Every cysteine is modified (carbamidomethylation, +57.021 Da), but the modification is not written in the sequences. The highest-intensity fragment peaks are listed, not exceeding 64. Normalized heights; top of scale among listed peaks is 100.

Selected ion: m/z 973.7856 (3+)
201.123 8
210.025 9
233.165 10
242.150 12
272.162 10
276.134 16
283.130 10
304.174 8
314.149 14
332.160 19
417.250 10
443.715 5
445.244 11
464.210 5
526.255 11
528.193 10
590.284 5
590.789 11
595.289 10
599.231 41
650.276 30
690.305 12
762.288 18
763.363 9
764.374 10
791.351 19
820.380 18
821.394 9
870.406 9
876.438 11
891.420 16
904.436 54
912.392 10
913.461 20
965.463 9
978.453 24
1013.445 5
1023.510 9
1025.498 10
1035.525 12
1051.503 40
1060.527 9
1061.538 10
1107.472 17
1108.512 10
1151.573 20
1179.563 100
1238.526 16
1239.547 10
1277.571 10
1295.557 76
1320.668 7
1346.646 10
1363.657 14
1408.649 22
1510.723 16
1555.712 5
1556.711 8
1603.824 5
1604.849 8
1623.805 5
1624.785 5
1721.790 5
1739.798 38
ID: FRCPETLFQPSFIGMESAGIHETTY picked at isotope +1
P(correct): 90%
Chemical formula: C131H192N32O40S2; Observed mass: 2918.335 Da (M+1 peak); Order not shown by the fragments: F1-R2, P4-E5, P10-S11, M15-E16, H21-T23, T24-Y25
Ions assigned:
- 242.150: internal AGI
- 276.134: internal FQ
- 283.130: y2+
- 304.174: b2+
- 314.149: internal PSF-H2O
- 332.160: internal PSF
- 443.715: b7-H2O++
- 445.244: internal PSFI
- 464.210: b3+
- 526.255: b8++
- 590.284: b9++
- 590.789: b9++ iso1
- 650.276: y5+
- 690.305: b5+
- 763.363: y6+
- 791.351: b6+
- 820.380: y7+
- 870.406: y16++
- 876.438: a7+
- 891.420: y8+
- 904.436: b7+
- 978.453: y9+
- 1023.510: a8+
- 1051.503: b8+
- 1151.573: a9+
- 1179.563: b9+
- 1238.526: y11+
- 1295.557: y12+
- 1363.657: b11+
- 1408.649: y13+
- 1510.723: b12+
- 1555.712: y14+
- 1556.711: y14+ iso1
- 1623.805: b13+
- 1721.790: y16-H2O+
- 1739.798: y16+

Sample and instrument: This sample is of Homo sapiens origin. Experimental condition: material: lung tissue; clinical group: lung adenocarcinoma tumor; method: nanoLC-MS/MS, Q Exactive Plus, data-dependent, label-free. The spectra were recorded with HCD fragmentation.